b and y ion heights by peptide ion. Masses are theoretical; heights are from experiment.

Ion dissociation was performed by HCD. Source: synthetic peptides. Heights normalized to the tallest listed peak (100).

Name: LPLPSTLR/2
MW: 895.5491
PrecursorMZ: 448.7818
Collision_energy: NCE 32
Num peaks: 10
175.119 3 y1
211.144 36 b2
287.171 16 y5++
324.228 3 b3
343.713 2 y6++
392.240 7 y7++
476.283 4 y4
573.336 100 y5
686.420 21 y6
783.472 14 y7

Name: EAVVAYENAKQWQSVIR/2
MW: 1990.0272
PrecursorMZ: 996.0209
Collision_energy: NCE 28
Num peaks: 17
175.119 50 y1
201.087 25 b2
300.155 100 b3
399.224 25 b4
470.261 50 b5
474.303 25 y4
761.394 50 y12++
788.441 75 y6
796.913 50 y13++
846.447 75 y14++
916.500 75 y7
1044.595 75 y8
1115.632 50 y9
1229.675 50 y10
1358.718 50 y11
1521.781 50 y12
1592.818 50 y13

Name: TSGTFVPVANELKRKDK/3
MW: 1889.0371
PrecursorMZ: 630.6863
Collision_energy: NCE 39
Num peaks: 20
147.113 43 y1
189.087 37 b2
246.108 18 b3
262.140 14 y2
390.235 10 y3
494.225 4 b5
515.804 5 y8++
546.336 19 y4
551.322 25 y9++
600.857 16 y10++
649.383 100 y11++
674.431 17 y5
698.917 9 y12++
772.451 5 y13++
787.515 17 y6
916.557 11 y7
1030.600 19 y8
1101.637 45 y9
1200.706 17 y10
1297.759 85 y11

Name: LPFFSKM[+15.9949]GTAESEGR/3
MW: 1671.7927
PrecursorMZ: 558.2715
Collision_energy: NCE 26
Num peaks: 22
211.144 19 b2
232.140 10 y2
358.213 8 b3
361.183 2 y3
448.215 17 y4
477.203 2 y9++
505.281 2 b4
513.260 2 b9++
541.251 8 y10++
548.778 4 b10++
577.258 17 y5
584.767 33 y11++
613.300 2 b11++
648.295 17 y6
658.301 67 y12++
720.408 2 b6
721.337 2 b13++
731.835 100 y13++
749.342 6 y7
780.362 48 y14++
806.364 10 y8
953.399 6 y9

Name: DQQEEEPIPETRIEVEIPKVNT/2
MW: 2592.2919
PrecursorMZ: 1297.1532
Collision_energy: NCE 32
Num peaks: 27
234.108 2 y2
244.093 10 b2
333.177 3 y3
372.151 11 b3
461.272 3 y4
501.194 12 b4
558.325 100 y5
630.237 10 b5
671.409 8 y6
759.279 12 b6
800.451 2 y7
812.949 3 y14++
856.332 3 b7
897.431 1 b15++
899.520 1 y8
918.017 6 y16++
961.953 5 b16++
969.416 6 b8
982.539 3 y17++
1018.495 1 b17++
1047.060 2 y18++
1111.581 2 y19++
1180.603 12 b20++
1237.624 5 b21++
1239.640 2 y21++
1398.795 2 y12
1624.891 3 y14